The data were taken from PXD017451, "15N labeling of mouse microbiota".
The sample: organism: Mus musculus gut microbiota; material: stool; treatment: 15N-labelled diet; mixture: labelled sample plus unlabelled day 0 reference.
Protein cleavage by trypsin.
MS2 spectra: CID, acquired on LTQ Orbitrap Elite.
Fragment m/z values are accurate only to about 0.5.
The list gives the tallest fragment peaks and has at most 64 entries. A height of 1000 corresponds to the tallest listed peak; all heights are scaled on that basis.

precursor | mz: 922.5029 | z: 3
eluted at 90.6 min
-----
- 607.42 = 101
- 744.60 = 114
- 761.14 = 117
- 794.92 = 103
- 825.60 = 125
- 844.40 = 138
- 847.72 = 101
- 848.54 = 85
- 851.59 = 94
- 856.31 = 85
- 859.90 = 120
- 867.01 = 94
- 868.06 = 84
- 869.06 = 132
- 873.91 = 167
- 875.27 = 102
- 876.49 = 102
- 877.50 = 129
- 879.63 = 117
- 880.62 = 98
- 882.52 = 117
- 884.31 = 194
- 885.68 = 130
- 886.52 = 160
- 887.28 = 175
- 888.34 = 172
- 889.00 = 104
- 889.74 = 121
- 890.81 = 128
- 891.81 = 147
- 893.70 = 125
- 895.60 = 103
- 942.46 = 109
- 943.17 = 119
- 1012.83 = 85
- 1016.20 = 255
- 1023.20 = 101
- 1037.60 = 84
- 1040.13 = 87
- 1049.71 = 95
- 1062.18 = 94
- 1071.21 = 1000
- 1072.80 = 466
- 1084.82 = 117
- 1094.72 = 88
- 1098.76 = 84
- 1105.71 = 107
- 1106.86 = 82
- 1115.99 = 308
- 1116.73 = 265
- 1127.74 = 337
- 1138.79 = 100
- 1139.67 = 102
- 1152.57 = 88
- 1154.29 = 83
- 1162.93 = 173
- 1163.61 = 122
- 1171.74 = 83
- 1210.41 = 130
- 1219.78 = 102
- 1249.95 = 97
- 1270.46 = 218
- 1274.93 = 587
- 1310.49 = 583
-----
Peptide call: LITLAIPVNKPGRFESFFLSSTEAQ - 99%
Mods: none
Molecular formula: C128H201N31O37
Theoretical neutral mass: 2764.4800 Da
Intensity explained: 46%
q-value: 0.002
Precursor neutral mass: 2764.487 Da
Order taken from the database: L4-A5, P7-F14, S21-T22
Fragment assignments: 607.42 -> b6-H2O, 761.14 -> b14²⁺, 825.60 -> b15²⁺, 869.06 -> b16²⁺, 882.52 -> y8, 942.46 -> b17²⁺, 1016.20 -> b18²⁺, 1071.21 -> y19²⁺, 1072.80 -> b19²⁺, 1115.99 -> b20²⁺, 1127.74 -> y20²⁺, 1210.41 -> b22²⁺, 1219.78 -> y22²⁺, 1270.46 -> y23²⁺, 1274.93 -> b23²⁺, 1310.49 -> b24²⁺